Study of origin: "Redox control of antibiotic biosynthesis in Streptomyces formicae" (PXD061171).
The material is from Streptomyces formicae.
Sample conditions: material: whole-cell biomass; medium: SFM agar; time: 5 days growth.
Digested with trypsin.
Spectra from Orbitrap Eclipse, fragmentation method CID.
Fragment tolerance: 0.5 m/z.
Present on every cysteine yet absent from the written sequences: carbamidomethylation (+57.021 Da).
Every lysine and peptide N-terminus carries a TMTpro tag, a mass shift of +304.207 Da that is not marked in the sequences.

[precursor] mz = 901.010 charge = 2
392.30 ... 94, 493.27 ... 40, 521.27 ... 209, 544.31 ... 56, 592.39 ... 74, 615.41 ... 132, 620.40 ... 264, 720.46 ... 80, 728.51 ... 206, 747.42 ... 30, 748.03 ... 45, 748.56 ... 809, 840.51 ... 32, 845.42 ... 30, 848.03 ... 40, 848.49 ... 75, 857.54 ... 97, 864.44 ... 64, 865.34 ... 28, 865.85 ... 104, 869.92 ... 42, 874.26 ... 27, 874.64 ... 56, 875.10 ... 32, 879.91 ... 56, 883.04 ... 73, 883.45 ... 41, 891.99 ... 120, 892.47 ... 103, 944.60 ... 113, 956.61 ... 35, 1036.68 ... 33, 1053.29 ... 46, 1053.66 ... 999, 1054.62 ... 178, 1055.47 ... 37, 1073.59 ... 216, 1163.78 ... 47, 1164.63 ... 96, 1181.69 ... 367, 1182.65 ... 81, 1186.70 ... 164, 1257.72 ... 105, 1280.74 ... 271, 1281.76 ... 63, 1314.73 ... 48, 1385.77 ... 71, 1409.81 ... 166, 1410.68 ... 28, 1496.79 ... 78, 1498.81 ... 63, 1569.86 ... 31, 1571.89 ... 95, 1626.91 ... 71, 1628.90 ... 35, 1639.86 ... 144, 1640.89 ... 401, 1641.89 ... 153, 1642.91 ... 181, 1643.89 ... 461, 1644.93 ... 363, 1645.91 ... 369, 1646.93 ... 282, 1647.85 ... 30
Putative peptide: SEVQPVEIAGALQR (near certain)
Theoretical neutral mass: 1800.0066 Da; Share of listed intensity explained: 61%; Bonds covered: 13 of 13; Precursor neutral mass: 1800.005 Da; Stretches of unproven order: none
Fragment annotation:
- 544.31: y5
- 615.41: y6
- 728.51: y7
- 857.54: y8
- 956.61: y9
- 1053.66: y10
- 1181.69: y11
- 1280.74: y12
- 1409.81: y13
- 392.30: b1
- 521.27: b2
- 620.40: b3
- 748.56: b4
- 845.42: b5
- 944.60: b6
- 1073.59: b7
- 1186.70: b8
- 1257.72: b9
- 1314.73: b10
- 1385.77: b11
- 1498.81: b12
- 1626.91: b13
- 840.51: y8-NH3
- 1036.68: y10-NH3
- 1163.78: y11-H2O
- 1164.63: y11-NH3
- 493.27: a2
- 592.39: a3
- 720.46: a4
- 891.99: precursor-H2O^2
- 1054.62: y10 iso1
- 1182.65: y11 iso1
- 1281.76: y12 iso1
- 1410.68: y13 iso1